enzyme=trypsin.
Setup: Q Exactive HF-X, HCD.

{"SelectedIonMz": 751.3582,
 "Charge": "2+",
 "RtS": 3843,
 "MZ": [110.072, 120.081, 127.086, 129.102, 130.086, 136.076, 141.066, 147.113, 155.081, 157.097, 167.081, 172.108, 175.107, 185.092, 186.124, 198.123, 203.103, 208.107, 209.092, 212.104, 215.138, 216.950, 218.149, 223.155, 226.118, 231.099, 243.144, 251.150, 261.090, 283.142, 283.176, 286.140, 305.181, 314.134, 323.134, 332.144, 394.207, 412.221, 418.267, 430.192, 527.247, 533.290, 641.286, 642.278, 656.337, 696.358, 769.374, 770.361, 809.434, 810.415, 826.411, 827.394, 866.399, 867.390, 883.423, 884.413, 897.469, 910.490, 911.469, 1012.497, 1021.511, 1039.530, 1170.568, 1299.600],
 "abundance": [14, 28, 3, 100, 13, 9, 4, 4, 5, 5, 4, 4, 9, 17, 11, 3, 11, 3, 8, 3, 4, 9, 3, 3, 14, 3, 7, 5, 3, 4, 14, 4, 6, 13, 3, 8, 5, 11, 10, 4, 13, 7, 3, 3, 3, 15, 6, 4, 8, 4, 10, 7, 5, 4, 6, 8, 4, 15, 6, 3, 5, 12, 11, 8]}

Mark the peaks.
147.113 → y_1 +K
305.181 → y_3 +GT
418.267 → y_4 +L
533.290 → y_5 +D
696.358 → y_6 +Y
809.434 → y_7 +I
910.490 → y_8 +T
1039.530 → y_9 +E
1170.568 → y_10 +M
1299.600 → y_11 +E
203.103 → b_2 +TT
332.144 → b_3 +E
129.102 → y_1-H2O
130.086 → y_1-NH3
1021.511 → y_9-H2O
185.092 → b_2-H2O
314.134 → b_3-H2O
175.107 → a_2
286.140 → internal DLG
136.076 → Imm-Y

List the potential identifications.
TTEMETIYDLGTK
Probability correct: 99%